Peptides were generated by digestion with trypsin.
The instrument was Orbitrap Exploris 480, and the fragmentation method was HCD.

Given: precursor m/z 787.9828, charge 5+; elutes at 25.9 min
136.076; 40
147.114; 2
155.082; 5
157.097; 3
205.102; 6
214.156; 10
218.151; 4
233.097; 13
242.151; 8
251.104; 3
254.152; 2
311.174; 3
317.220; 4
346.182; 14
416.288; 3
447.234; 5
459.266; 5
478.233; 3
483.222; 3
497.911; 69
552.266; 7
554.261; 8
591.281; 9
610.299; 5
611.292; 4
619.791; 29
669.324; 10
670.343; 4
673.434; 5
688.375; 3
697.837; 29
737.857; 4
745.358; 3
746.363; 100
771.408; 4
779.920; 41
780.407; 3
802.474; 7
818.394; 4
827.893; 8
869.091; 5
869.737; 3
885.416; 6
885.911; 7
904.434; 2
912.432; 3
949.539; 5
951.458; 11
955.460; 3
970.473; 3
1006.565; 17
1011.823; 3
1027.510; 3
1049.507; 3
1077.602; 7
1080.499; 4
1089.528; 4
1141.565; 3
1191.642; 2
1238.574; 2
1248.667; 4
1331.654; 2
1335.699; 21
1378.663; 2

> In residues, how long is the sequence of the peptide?
Its length is 38 residues.

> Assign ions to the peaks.
447.23,y5
610.30,y6 +Y
818.39,y8 +AH
955.46,y9 +H
478.23,y9++
591.28,y11++ +PE
1238.57,y12 +G
619.79,y12++
669.32,y13++ +V
697.84,y14++ +G
746.36,y15++ +P
497.91,y15+++
827.89,y16++ +Y
552.27,y16+++
885.42,y17++ +D
970.47,y19++ +GL
1049.51,y21++ +SA
869.09,y26+++
233.10,b2 +TM
346.18,b3 +L
459.27,b4 +L
688.38,b6 +QT
1089.53,b10
1331.65,b12 +IE
1027.51,b20++
1141.57,b22++ +LD
737.86,y15-NH3++
205.10,a2
155.08,internal PG
157.10,internal GV
254.15,internal PGV
311.17,internal PGVG
136.08,immonium Y
885.91,y17++ iso1

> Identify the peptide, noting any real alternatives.
1. TMLLQTSEGQIEPSHSVSAGLDYPGVGPEHAHYGASGR: 0.99
Apparently also in the isolation window: QISGNAGFEGSIVVAK (2+), giving y1 147.11, y2 218.15, b2 242.15, y3 317.22, y4 416.29, y8 802.47, y9 949.54, y10 1006.57, y11 1077.60, y12 1191.64, y13 1248.67, y14 1335.70